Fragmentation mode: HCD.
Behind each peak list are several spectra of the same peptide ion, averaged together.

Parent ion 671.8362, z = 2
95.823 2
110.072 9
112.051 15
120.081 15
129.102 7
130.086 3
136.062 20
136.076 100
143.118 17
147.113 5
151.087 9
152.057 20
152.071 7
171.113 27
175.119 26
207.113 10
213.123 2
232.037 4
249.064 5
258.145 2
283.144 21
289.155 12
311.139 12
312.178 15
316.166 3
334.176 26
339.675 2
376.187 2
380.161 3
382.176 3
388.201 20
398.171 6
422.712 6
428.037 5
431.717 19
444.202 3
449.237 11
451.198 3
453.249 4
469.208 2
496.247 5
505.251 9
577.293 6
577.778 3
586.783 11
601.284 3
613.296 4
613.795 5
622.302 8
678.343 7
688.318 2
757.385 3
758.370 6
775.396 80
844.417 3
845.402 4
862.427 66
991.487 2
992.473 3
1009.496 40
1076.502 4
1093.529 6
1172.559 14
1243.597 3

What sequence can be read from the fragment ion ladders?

A precursor at m/z 671.8362 with charge 2+ means a neutral mass of 1341.658 Da.

y ladder (C-terminus first), start = water + proton (19.018):
y1 175.119: +156.101 = R
y2 312.178: +137.059 = H
y3 449.237: +137.059 = H
y4 577.293: +128.056 = Q
y5 678.343: +101.050 = T
y6 775.396: +97.053 = P
y7 862.427: +87.031 = S
y8 1009.496: +147.069 = F
y9 1172.559: +163.063 = Y
y10 1243.597: +71.038 = A
From: last y ion; to: whole peptide (MH+); difference: 99.07 = V

Starting from a proton (1.007), the b series reads from the N-terminus:
b2 171.113: +170.106 = a gap that fits A + V, or G + L/I (order open)
b3 334.176: +163.063 = Y

For the matched peptide, VAYFSPTQHHR, the calculated mass is 1341.658 Da.

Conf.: high
Matched peaks: 110.072 immonium H, 120.081 immonium F, 136.076 immonium Y, 143.118 a2, 171.113 b2, 175.119 y1, 283.144 YF-CO internal, 311.139 YF internal, 312.178 y2, 316.166 b3-H2O, 334.176 b3, 339.675 y5++, 380.161 YFS-H2O internal, 382.176 AYF internal, 388.201 y6++, 398.171 YFS internal, 422.712 y7-H2O++, 431.717 y7++, 449.237 y3, 469.208 AYFS internal, 496.247 y8-H2O++, 505.251 y8++, 577.293 y4, 577.778 y9-H2O++, 586.783 y9++, 601.284 PTQHH internal, 613.296 y10-H2O++, 613.795 y10-NH3++, 622.302 y10++, 678.343 y5, 757.385 y6-H2O, 758.370 y6-NH3, 775.396 y6, 844.417 y7-H2O, 845.402 y7-NH3, 862.427 y7, 991.487 y8-H2O, 992.473 y8-NH3, 1009.496 y8, 1172.559 y9, 1243.597 y10